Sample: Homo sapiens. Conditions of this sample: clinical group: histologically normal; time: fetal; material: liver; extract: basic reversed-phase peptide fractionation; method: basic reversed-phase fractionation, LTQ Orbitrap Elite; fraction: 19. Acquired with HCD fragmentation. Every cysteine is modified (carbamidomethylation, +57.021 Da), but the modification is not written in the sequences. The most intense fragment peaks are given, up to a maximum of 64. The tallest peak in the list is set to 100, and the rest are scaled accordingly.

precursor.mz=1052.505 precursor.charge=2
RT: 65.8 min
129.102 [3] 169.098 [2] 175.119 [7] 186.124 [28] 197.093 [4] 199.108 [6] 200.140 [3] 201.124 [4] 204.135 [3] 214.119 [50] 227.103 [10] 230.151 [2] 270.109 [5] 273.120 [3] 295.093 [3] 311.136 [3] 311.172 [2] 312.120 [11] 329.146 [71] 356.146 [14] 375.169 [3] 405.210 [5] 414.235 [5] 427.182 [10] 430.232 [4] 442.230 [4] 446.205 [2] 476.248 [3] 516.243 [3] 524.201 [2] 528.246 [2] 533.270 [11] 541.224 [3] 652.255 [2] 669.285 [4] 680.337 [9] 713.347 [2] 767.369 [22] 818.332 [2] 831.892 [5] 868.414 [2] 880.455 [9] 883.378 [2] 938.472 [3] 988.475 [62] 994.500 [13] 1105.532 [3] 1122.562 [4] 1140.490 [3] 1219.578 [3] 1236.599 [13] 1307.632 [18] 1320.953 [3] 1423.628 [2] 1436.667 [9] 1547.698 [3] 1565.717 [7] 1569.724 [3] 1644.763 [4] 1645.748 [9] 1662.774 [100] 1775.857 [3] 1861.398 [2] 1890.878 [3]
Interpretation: NVDIPEEANQNLSFGATER, probability 99%
Modified residues: none; Calculated mass: 2102.9869 Da; Matched intensity: 80%; Observed mass: 2102.995 Da
Identified fragments: 175.119: y(1), 186.124: a(2), 197.093: b(2)-NH3, 199.108: PE-CO internal, 201.124: LS internal, 214.119: b(2), 227.103: PE internal, 311.136: b(3)-H2O, 312.120: b(3)-NH3, 329.146: b(3), 356.146: PEE internal, 405.210: y(3), 414.235: a(4), 427.182: PEEA internal, 442.230: b(4), 476.248: y(4), 516.243: y(5)-NH3, 533.270: y(5), 541.224: PEEAN internal, 669.285: PEEANQ internal, 680.337: y(6), 767.369: y(7), 831.892: y(15)^2, 868.414: b(8), 880.455: y(8), 994.500: y(9), 1105.532: y(10)-NH3, 1122.562: y(10), 1219.578: y(11)-NH3, 1236.599: y(11), 1307.632: y(12), 1436.667: y(13), 1547.698: y(14)-H2O, 1565.717: y(14), 1644.763: y(15)-H2O, 1645.748: y(15)-NH3, 1662.774: y(15), 1775.857: y(16), 1890.878: y(17)